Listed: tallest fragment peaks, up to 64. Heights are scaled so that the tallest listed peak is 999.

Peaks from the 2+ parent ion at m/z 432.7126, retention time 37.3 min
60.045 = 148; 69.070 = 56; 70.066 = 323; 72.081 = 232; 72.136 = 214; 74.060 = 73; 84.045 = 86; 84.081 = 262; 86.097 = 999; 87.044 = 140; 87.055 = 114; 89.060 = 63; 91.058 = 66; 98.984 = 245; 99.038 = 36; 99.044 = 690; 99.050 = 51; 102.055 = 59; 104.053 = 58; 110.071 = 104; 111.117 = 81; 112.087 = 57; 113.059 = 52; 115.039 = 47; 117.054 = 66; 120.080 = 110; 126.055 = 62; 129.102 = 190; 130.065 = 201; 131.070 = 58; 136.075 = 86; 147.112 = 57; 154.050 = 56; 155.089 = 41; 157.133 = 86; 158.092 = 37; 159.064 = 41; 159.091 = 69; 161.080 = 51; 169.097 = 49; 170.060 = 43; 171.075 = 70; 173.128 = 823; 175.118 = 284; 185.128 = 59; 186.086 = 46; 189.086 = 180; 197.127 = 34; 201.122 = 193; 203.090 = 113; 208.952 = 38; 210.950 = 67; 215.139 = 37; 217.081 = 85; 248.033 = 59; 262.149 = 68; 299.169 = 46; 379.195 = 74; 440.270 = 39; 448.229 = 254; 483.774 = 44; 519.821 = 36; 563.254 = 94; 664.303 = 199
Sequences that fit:
* SLTDWSR (99%)
Precursor mass error: -3.6 ppm; Bonds covered: 5 of 6; From protein: uroporphyrinogen-III C-methyltransferase (cobA, A0A0K2GAM7); Residues: 160-166; Protein's organism: Nitrospira moscoviensis; Measured neutral mass: 863.411 Da; Order not shown by the fragments: S1-L2
Peak identities: 60.045 = a1, 74.060 = imm(T), 86.097 = imm(L/I), 112.087 = imm(R-NH3), 158.092 = y1-NH3, 159.091 = imm(W), 173.128 = a2, 175.118 = y1, 201.122 = b2, 262.149 = y2, 448.229 = y3, 563.254 = y4, 664.303 = y5

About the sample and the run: Organism of origin: Nitrospira moscoviensis. Experimental condition: run type: fraction series; strain: M-1; genome: NZ_CP011801.1; material: cells; medium: NOB mineral salts medium with nitrite; setting: membrane bioreactor, steady state; extract: soluble protein fraction, high pH reversed-phase fractionated; fraction: high pH fraction 4. Proteolysis: trypsin. Acquisition instrument: Q Exactive.